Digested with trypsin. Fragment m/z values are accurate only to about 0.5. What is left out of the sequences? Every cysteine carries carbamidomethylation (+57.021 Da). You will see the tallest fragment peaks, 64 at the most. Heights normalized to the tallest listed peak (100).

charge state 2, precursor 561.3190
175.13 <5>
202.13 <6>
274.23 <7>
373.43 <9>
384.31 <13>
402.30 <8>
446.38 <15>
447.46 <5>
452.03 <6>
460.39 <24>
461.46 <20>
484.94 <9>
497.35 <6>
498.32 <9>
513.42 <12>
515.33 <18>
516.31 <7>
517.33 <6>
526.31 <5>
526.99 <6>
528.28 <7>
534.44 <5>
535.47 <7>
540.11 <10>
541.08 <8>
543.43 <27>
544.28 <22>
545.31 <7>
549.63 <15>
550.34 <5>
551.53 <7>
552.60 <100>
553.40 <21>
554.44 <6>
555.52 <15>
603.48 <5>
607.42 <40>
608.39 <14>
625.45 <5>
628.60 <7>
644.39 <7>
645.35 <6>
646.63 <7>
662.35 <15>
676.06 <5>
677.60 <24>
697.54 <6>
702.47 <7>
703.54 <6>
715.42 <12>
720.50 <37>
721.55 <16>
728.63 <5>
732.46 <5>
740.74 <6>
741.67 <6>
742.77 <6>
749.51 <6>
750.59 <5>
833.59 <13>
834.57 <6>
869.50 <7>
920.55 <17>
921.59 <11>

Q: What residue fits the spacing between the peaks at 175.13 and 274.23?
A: The separation is 99.10, consistent with valine (V) at residue mass 99.07.

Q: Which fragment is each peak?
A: 175.13 -> y1, 202.13 -> b2, 274.23 -> y2, 373.43 -> y3, 384.31 -> b4-H2O, 402.30 -> b4, 460.39 -> y4, 497.35 -> b5-H2O, 498.32 -> b5-NH3, 515.33 -> b5, 516.31 -> b5 M+1, 552.60 -> parent-H2O(2+), 607.42 -> y5, 608.39 -> y5 M+1, 644.39 -> b6-H2O, 662.35 -> b6, 702.47 -> y6-H2O, 720.50 -> y6, 721.55 -> y6 M+1, 732.46 -> b7-NH3, 749.51 -> b7, 833.59 -> y7, 834.57 -> y7 M+1, 920.55 -> y8, 921.59 -> y8 M+1

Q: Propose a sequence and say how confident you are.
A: NSSLLFSVVR, probability 99%

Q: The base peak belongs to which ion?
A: mz=552.60; ion=parent-H2O(2+); description=the whole peptide after loss of water